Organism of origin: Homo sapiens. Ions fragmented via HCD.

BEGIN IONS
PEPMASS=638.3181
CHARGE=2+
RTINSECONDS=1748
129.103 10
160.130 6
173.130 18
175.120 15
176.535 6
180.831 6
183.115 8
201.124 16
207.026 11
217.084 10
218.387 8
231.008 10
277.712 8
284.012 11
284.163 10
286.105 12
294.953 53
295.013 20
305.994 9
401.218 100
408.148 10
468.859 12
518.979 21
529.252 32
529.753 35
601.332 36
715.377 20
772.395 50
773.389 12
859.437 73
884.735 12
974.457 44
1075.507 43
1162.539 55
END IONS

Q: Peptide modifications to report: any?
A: Negative.

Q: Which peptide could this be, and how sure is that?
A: ISTDSGNSLPER
Assignment confidence: 99%

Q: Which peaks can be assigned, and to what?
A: 173.13 (a(2)), 175.12 (y(1)), 183.12 (b(2)-H2O), 201.12 (b(2)), 217.08 (internal TD), 284.16 (b(3)-H2O), 401.22 (y(3)), 529.25 (y(10)-H2O(2+)), 529.75 (y(10)-H2O(2+) M+1), 601.33 (y(5)), 715.38 (y(6)), 772.40 (y(7)), 859.44 (y(8)), 974.46 (y(9)), 1075.51 (y(10)), 1162.54 (y(11))

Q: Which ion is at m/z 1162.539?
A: It is y(11) at m/z 1162.539: the last 11 residues (STDSGNSLPER), charge 1+.

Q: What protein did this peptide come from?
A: Dedicator of cytokinesis protein 9 (DOCK9, Q9BZ29), residues 1257 to 1268.